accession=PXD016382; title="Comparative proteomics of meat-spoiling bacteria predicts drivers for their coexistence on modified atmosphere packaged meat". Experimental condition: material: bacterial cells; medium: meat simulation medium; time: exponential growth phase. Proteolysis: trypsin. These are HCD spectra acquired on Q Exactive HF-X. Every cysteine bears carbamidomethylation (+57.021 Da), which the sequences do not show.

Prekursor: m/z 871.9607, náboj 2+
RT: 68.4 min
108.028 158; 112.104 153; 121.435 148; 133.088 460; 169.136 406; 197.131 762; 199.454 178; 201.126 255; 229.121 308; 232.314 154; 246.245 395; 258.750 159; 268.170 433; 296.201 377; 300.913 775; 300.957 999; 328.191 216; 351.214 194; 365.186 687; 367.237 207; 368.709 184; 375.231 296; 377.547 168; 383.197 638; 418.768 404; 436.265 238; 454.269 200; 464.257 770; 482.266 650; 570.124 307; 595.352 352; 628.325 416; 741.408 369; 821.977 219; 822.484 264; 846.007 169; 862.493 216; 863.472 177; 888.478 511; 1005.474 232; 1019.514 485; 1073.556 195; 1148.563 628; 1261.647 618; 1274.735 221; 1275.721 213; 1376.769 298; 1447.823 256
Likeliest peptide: [Glu->pyro-Glu]-EGLTVLEMFISTHGAR (less likely, 35%)
Labelled peaks:
y6 628.33
y7 741.41
y8 888.48
y9 1019.51
y10 1148.56
y11 1261.65
b4 383.20
b5 482.27
b6 595.35
b4-H2O 365.19
b5-H2O 464.26
a5 454.27